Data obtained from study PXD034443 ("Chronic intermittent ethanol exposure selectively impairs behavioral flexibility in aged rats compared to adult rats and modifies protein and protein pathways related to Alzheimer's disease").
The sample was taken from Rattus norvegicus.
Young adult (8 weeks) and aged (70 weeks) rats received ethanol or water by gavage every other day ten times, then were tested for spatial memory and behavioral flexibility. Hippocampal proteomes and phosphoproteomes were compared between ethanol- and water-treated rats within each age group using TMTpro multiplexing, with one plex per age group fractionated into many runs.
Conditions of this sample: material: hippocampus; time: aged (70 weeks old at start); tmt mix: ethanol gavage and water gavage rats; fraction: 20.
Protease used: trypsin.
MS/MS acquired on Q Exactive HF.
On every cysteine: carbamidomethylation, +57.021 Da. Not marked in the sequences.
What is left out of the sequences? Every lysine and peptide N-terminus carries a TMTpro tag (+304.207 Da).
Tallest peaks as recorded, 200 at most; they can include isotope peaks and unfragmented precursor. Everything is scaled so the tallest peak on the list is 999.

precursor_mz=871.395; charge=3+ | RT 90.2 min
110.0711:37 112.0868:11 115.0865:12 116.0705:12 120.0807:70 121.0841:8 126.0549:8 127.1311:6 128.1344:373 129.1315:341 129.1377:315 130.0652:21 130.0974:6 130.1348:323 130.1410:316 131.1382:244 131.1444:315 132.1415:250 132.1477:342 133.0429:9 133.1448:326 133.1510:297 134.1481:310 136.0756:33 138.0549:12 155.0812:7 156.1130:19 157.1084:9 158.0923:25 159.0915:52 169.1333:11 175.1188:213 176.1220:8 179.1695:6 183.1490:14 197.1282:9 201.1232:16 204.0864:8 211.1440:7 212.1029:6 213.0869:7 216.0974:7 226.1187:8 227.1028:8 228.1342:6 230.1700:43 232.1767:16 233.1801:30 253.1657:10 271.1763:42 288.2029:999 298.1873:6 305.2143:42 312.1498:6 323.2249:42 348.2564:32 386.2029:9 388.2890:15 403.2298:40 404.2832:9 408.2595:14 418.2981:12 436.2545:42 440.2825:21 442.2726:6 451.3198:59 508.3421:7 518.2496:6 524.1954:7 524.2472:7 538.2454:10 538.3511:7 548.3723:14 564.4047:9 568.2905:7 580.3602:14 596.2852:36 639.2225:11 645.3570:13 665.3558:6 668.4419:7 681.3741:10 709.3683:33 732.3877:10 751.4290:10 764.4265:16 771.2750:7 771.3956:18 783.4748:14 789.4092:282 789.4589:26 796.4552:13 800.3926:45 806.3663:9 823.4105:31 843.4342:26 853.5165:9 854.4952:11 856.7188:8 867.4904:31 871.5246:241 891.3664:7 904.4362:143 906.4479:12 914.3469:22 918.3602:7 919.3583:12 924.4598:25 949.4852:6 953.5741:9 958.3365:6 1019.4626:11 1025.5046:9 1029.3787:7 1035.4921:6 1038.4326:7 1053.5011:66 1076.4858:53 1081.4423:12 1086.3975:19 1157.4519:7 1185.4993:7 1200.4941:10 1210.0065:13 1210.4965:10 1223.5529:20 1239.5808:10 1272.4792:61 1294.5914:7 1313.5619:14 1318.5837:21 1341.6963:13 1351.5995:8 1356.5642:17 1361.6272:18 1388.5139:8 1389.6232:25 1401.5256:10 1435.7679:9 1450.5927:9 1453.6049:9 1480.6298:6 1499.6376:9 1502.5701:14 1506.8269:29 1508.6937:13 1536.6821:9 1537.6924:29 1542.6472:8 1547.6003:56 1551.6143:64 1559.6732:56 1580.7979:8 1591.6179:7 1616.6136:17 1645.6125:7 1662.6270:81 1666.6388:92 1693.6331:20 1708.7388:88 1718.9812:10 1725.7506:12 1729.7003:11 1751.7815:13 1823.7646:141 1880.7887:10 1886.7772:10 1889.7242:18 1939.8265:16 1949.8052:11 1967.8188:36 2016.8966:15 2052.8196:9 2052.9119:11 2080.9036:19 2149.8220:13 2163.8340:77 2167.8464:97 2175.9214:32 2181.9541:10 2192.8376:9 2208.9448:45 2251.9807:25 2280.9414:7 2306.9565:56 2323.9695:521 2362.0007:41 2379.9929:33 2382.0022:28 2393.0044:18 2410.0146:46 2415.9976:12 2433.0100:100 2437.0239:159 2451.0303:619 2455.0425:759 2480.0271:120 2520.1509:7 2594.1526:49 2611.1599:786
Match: MCINTEWGAFGDDGSLEDIR, carrying a sodium ion in place of a proton (+21.982 Da) at an undetermined site
Certainty: high
Annotation:
y1: 175.1188
y2: 288.2029
y3: 403.2298
y5: 645.3570
y6: 732.3877
y7: 789.4092
y8: 904.4362
y9: 1019.4626
y10: 1076.4858
y11: 1223.5529
y12: 1294.5914
y13: 1351.5995
y14: 1537.6924
y18: 2016.8966
b1: 436.2545
b2: 596.2852
b3: 709.3683
b4: 823.4105
b5: 924.4598
b8: 1318.5837
b9: 1389.6232
b10: 1536.6821
b12: 1708.7388
b13: 1823.7646
b14: 1880.7887
b15: 1967.8188
b16: 2080.9036
y1-H2O: 157.1084
y1-NH3: 158.0923
y2-NH3: 271.1763
y3-NH3: 386.2029
y7-H2O: 771.3956
y17-NH3: 1886.7772
b5-H2O: 906.4479
b15-H2O: 1949.8052
b18-H2O: 2306.9565
a1: 408.2595
a2: 568.2905
a3: 681.3741
a9: 1361.6272
a10: 1508.6937
a15: 1939.8265
a16: 2052.9119
immonium R-NH3: 112.0868
immonium F: 120.0807
immonium C(cam): 133.0429
immonium W: 159.0915
tag ion: 305.2143
reporter ion: 127.1311
reporter ion: 128.1344
reporter ion: 129.1315
reporter ion: 129.1377
reporter ion: 130.1348
reporter ion: 130.1410
reporter ion: 131.1382
reporter ion: 131.1444
reporter ion: 132.1415
reporter ion: 132.1477
reporter ion: 133.1448
reporter ion: 133.1510
reporter ion: 134.1481
immonium F M+1: 121.0841
y1 M+1: 176.1220